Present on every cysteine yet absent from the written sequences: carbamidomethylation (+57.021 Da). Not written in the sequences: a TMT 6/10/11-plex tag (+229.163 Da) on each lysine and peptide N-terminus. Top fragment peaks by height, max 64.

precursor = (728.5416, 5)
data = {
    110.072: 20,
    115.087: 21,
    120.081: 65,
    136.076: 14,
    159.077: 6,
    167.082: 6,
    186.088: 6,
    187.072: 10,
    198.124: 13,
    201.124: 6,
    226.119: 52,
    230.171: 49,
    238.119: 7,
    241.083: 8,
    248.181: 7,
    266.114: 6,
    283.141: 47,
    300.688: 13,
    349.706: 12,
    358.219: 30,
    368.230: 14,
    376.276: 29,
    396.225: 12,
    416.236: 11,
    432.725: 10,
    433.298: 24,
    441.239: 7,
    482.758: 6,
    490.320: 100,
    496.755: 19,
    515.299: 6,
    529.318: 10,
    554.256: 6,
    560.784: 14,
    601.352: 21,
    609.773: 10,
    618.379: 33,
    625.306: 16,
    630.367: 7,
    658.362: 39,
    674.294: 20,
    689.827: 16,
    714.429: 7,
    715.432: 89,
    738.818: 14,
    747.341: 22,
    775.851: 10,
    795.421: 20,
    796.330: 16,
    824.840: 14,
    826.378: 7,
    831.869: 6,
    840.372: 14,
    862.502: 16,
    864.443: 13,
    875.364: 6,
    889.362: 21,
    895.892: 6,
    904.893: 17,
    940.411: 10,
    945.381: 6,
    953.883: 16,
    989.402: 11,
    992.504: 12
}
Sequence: GELEHS[Phospho]QQEEDGEEAM[Oxidation]VGTPQGLFPQGGK
Assignment confidence: 99%
Other possibilities: none
Modified residues: phosphorylation on S6 and oxidation on M16; Monoisotopic mass: 3637.6649 Da; Explained intensity: 86%; Cleavages seen: 18 of 28; Source protein: Chromogranin-A (Chga, P26339); Protein positions: 303-331; Species: Mus musculus; Precursor neutral mass: 3637.672 Da
What each peak is: 490.320 -> y3, 715.432 -> y5, 120.081 -> F immonium, 226.119 -> int. PQ, 230.171 -> cleaved tag, 283.141 -> int. PQG, 658.362 -> b4, 618.379 -> y4, 358.219 -> y5^2, 376.276 -> y1, 433.298 -> y2, 747.341 -> b11-H3PO4^2, 601.352 -> y4-NH3, 889.362 -> b13^2, 795.421 -> b5, 110.072 -> H immonium, 674.294 -> b9^2, 496.755 -> b7-H3PO4^2, 904.893 -> b14-H3PO4^2, 625.306 -> b9-H3PO4^2, 862.502 -> y6, 689.827 -> b10-H3PO4^2, 796.330 -> b11^2, 953.883 -> b14^2, 560.784 -> b8-H3PO4^2, 840.372 -> b13-H3PO4^2, 824.840 -> b12^2, 738.818 -> b10^2, 198.124 -> int. PQ-CO, 864.443 -> b6-H3PO4, 396.225 -> int. PQGL, 349.706 -> y5-NH3^2, 992.504 -> b7-H3PO4, 416.236 -> b2, 989.402 -> b15^2, 940.411 -> b15-H3PO4^2, 529.318 -> b3, 187.072 -> int. GE, 775.851 -> b12-H3PO4^2, 432.725 -> b6-H3PO4^2, 609.773 -> b8^2, 630.367 -> a4, 186.088 -> int. QG, 159.077 -> int. GT

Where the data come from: The sample comes from Mus musculus.